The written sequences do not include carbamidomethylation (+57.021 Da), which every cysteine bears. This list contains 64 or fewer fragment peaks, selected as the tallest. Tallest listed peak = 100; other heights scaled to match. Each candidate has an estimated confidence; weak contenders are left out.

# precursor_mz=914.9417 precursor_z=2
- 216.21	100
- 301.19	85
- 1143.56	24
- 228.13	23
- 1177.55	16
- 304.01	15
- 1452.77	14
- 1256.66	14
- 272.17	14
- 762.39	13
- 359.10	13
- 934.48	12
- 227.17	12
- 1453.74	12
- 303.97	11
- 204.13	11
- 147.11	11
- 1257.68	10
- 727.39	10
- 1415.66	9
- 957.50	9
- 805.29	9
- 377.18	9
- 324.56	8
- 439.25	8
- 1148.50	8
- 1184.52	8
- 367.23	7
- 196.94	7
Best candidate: ESCPVLGEGGDSGGLIPGK [0.90]
Modifications: only the fixed ones
Chemical formula: C76H125N21O29S
Share of listed intensity explained: 42%
Bonds covered: 7 of 18
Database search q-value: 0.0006
Protein: HEAT repeat-containing protein 5B (HEATR5B, E1BB26)
Organism: Bos taurus
Observed mass: 1827.869 Da
Residues the ladder does not order: E1-C3, P4-V5, G7-E8, G9-I16
Peak annotations: y3 (301.19); y13 (1143.56); internal-GGL (228.13); y16 (1452.77); y14 (1256.66); b3-H2O (359.10); y2 (204.13); y1 (147.11); y11 (957.50); internal-PVLG (367.23)

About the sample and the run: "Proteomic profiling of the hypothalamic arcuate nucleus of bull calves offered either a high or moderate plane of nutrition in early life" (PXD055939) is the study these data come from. The analysed material came from Bos taurus. Proteolytic enzyme: trypsin. These are HCD spectra acquired on Q Exactive HF.